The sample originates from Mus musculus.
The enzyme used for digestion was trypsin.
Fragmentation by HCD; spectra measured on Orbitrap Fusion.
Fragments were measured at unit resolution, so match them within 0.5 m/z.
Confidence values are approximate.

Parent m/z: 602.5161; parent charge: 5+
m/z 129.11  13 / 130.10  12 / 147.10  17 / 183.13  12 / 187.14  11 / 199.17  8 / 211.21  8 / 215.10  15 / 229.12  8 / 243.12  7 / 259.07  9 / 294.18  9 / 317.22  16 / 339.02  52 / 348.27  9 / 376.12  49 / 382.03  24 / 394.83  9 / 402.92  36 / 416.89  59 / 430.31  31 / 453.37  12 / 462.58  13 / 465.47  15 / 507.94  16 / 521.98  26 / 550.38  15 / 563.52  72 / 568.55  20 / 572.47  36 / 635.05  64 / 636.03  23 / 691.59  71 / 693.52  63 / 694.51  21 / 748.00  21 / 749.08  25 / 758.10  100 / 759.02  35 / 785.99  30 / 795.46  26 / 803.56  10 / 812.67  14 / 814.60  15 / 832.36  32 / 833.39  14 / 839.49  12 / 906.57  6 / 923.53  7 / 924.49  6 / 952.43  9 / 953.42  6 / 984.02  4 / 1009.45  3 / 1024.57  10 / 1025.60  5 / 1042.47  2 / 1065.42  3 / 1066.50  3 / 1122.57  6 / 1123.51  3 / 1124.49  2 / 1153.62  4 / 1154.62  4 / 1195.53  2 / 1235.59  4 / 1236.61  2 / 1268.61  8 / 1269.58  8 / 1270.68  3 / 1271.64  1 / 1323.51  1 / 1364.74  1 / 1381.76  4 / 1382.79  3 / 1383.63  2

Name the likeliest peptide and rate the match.
* HQRGDTHPLTLEEILDETQHLDIGLK | 99%

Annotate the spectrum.
129.11 y1-H2O, 147.10 y1, 243.12 y2-NH3, 317.22 y3, 348.27 b6²⁺, 416.89 b7²⁺, 430.31 y4, 465.47 b8²⁺, 521.98 b9²⁺, 572.47 b10²⁺, 635.05 y11²⁺, 691.59 y12²⁺, 693.52 b12²⁺, 748.00 y13²⁺, 749.08 b13-H2O²⁺, 758.10 b13²⁺, 795.46 y7, 803.56 y14-H2O²⁺, 812.67 y14²⁺, 814.60 b14²⁺, 832.36 b7, 833.39 b7+i, 906.57 y8-NH3, 923.53 y8, 1024.57 y9, 1025.60 y9+i, 1042.47 b9, 1153.62 y10, 1268.61 y11, 1269.58 y11+i, 1381.76 y12, 1382.79 y12+i

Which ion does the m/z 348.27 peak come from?
The signal at m/z 348.27 is annotated b6²⁺: the first 6 residues (HQRGDT), charge 2+.

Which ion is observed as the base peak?
It is b13²⁺ at m/z 758.10: the first 13 residues (HQRGDTHPLTLEE), charge 2+.

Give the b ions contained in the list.
b6, b7, b8, b9, b10, b12, b13 and b14.